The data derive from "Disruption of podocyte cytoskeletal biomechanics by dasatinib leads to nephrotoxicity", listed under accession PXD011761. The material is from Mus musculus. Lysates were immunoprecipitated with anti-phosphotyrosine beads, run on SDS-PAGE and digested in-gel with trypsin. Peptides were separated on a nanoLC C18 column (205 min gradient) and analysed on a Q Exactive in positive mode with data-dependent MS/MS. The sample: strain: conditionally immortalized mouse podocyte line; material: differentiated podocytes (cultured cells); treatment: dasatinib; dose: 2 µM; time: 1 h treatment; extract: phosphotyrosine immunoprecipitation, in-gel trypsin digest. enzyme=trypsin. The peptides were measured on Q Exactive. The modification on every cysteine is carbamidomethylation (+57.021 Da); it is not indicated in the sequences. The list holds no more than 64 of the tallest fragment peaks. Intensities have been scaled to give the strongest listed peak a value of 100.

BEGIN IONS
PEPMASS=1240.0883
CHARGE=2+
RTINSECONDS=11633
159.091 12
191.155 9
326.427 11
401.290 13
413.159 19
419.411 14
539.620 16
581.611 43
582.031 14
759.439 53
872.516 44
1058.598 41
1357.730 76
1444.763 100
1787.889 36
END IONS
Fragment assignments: 159.091 is imm W, 401.290 is y3, 759.439 is y7, 872.516 is y8, 1058.598 is y9, 1357.730 is y12, 1444.763 is y13
Top hit: WDNNYGDGISPMAWIGSVDILR
Chance of being right: 90%
Matched intensity: 68%
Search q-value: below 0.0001
Protein: Protein-glutamine gamma-glutamyltransferase 2 (Tgm2, P21981)
Protein positions: 241-262